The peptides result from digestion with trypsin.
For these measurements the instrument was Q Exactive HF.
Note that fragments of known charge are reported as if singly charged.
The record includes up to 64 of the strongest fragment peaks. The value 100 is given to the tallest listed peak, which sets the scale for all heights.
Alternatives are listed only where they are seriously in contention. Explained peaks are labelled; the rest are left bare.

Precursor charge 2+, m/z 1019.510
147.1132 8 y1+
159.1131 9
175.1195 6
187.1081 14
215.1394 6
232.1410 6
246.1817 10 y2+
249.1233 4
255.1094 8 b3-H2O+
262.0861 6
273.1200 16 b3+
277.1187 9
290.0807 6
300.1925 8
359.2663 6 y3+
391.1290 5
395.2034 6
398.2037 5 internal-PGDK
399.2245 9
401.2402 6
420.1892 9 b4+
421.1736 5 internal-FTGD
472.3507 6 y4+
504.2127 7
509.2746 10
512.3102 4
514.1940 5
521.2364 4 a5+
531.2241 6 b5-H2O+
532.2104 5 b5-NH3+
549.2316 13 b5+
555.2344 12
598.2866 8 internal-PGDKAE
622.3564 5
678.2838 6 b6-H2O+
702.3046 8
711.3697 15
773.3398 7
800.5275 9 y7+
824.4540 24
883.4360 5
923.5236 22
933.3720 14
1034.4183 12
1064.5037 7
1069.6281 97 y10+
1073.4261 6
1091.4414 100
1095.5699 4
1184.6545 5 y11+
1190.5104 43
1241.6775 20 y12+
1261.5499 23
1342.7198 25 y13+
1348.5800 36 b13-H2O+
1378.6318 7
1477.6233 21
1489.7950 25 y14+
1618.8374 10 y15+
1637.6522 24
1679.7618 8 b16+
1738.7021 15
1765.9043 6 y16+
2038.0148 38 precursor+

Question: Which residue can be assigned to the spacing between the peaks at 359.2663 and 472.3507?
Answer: The separation is 113.0844, consistent with leucine or isoleucine (L/I) at residue mass 113.0841.

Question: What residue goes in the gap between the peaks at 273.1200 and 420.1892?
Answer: The difference is 147.0692, which corresponds to phenylalanine (F), residue mass 147.0684.

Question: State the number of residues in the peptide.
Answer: The peptide is 19 residues long.

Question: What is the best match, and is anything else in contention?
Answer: GSQFEFTGDPGDKAELLVK
How sure: very high

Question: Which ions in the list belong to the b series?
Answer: b3, b4, b5 and b16.